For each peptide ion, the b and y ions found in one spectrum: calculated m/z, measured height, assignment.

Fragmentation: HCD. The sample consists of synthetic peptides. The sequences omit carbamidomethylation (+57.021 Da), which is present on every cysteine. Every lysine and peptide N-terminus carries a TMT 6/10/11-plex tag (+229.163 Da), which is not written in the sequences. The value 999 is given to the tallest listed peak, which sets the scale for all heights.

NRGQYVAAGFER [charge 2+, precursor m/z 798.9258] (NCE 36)
175.119 999 y1
304.162 50 y2
344.213 80 b1
451.230 30 y3
474.267 70 b6(2+)
500.314 100 b2
508.251 60 y4
509.785 120 b7(2+)
545.304 70 b8(2+)
557.336 30 b3
573.815 210 b9(2+)
579.289 50 y5
627.323 50 y11(2+)
647.349 70 b10(2+)
650.326 80 y6
685.394 20 b4
711.870 210 b11(2+)
749.394 60 y7
848.458 50 b5
912.457 80 y8
947.526 80 b6
1018.563 70 b7
1040.516 40 y9
1089.600 40 b8
1097.537 280 y10
1146.622 110 b9
1293.690 60 b10
1422.733 310 b11

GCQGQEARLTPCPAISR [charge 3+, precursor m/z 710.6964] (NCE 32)
175.119 869 y1
262.151 180 y2
272.166 60 y5(2+)
287.192 110 b1
375.235 60 y3
400.708 50 y7(2+)
447.222 220 b2
543.325 460 y5
558.775 250 b8(2+)
575.281 270 b3
615.317 80 b9(2+)
621.343 390 y11(2+)
632.302 290 b4
665.840 529 b10(2+)
703.356 130 y6
749.893 80 y13(2+)
760.361 370 b5
778.404 100 y14(2+)
794.382 579 b12(2+)
800.408 999 y7
842.433 80 y15(2+)
842.908 150 b13(2+)
878.427 320 b14(2+)
889.404 430 b6
901.456 320 y8
934.969 50 b15(2+)
960.441 150 b7
978.485 220 b16(2+)
1014.540 330 y9

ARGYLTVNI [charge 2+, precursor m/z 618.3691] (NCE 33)
132.102 60 y1
246.145 340 y2
339.200 20 b4(2+)
345.213 30 y3
395.742 70 b5(2+)
446.261 320 y4
457.308 40 b2
495.800 460 b7(2+)
552.822 999 b8(2+)
559.345 10 y5
677.393 20 b4
790.477 60 b5
891.525 160 b6
990.593 190 b7
1104.636 70 b8

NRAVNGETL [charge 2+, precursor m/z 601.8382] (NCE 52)
132.102 999 y1
233.150 749 y2
335.714 107 b4(2+)
344.213 999 b1
392.735 428 b5(2+)
421.246 250 b6(2+)
485.767 143 b7(2+)
500.314 428 b2
571.351 143 b3
670.420 107 b4
841.484 143 b6

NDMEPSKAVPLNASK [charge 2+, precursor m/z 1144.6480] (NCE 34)
344.213 569 b1
376.276 280 y1
459.240 440 b2
463.308 200 y2
534.345 150 y3
590.281 160 b3
630.837 40 b7(2+)
648.388 140 y4
666.355 180 b8(2+)
715.889 170 b9(2+)
719.323 460 b4
761.472 30 y5
785.490 280 y11(2+)
816.376 50 b5
820.958 40 b11(2+)
858.525 999 y6
877.979 30 b12(2+)
903.408 70 b6
913.498 30 b13(2+)
915.532 100 y13(2+)
957.593 110 y7
1028.630 130 y8
1260.666 180 b7
1331.703 330 b8
1385.888 40 y9
1430.771 350 b9
1569.973 150 y11
1830.056 40 y13

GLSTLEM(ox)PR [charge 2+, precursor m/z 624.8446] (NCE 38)
175.119 240 y1
272.172 410 y2
287.192 290 b1
400.276 240 b2
419.207 130 y3
487.308 180 b3
548.250 20 y4
588.355 569 b4
661.334 20 y5
701.440 500 b5
830.482 999 b6
849.413 40 y7
962.498 20 y8
977.518 90 b7
1074.570 20 b8

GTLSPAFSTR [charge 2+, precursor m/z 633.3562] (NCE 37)
175.119 579 y1
276.167 100 y2
287.192 150 b1
363.199 100 y3
388.239 300 b2
501.323 410 b3
510.267 80 y4
581.304 50 y5
588.355 899 b4
678.357 400 y6
685.408 40 b5
756.445 999 b6
765.389 330 y7
878.473 240 y8
903.514 300 b7
979.521 180 y9
990.546 180 b8
1091.593 240 b9

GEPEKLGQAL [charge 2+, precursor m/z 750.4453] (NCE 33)
132.102 20 y1
203.139 20 y2
287.192 110 b1
331.198 20 y3
416.234 829 b2
500.297 260 b5(2+)
501.303 10 y5
513.287 20 b3
542.832 180 y8(2+)
556.839 420 b6(2+)
585.350 250 b7(2+)
642.330 140 b4
649.379 999 b8(2+)
684.898 899 b9(2+)
858.561 90 y6
987.604 10 y7
999.588 20 b5
1084.656 320 y8
1112.672 20 b6
1169.693 10 b7
1213.699 30 y9